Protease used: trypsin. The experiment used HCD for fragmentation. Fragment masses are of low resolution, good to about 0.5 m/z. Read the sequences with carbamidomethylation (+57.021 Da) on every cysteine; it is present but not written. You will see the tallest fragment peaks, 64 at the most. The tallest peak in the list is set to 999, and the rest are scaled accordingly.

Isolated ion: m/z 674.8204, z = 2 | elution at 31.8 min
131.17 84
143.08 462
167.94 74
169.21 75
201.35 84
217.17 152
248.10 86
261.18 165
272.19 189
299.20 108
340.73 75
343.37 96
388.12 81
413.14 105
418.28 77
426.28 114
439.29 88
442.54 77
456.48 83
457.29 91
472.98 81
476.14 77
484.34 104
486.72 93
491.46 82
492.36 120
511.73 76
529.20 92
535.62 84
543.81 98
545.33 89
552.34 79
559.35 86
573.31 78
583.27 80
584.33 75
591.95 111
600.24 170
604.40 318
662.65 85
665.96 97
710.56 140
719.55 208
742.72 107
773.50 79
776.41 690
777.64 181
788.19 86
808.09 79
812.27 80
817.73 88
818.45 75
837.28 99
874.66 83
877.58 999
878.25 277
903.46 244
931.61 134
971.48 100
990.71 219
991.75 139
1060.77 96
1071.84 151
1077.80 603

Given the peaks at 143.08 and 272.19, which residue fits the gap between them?
The difference is 129.11, which corresponds to glutamate (E), residue mass 129.04.

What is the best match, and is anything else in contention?
  AAESLTGDEATGAR	99%

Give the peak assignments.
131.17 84 ?
143.08 462 b2
167.94 74 ?
169.21 75 ?
201.35 84 ?
217.17 152 ?
248.10 86 ?
261.18 165 ?
272.19 189 b3
299.20 108 ?
340.73 75 ?
343.37 96 ?
388.12 81 ?
413.14 105 ?
418.28 77 ?
426.28 114 ?
439.29 88 y9++
442.54 77 ?
456.48 83 ?
457.29 91 y5-H2O
472.98 81 ?
476.14 77 ?
484.34 104 ?
486.72 93 ?
491.46 82 ?
492.36 120 ?
511.73 76 ?
529.20 92 ?
535.62 84 ?
543.81 98 ?
545.33 89 a6
552.34 79 ?
559.35 86 ?
573.31 78 b6
583.27 80 ?
584.33 75 ?
591.95 111 ?
600.24 170 ?
604.40 318 y6
662.65 85 ?
665.96 97 parent-H2O++
710.56 140 ?
719.55 208 y7
742.72 107 ?
773.50 79 ?
776.41 690 y8
777.64 181 ?
788.19 86 ?
808.09 79 ?
812.27 80 ?
817.73 88 ?
818.45 75 ?
837.28 99 ?
874.66 83 b9
877.58 999 y9
878.25 277 ?
903.46 244 ?
931.61 134 ?
971.48 100 ?
990.71 219 y10
991.75 139 y10 13C
1060.77 96 ?
1071.84 151 ?
1077.80 603 y11

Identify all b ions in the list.
b2, b3, b6 and b9.

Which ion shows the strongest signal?
m/z 877.58 is assigned as y9, that is, the last 9 residues (TGDEATGAR), charge 1+.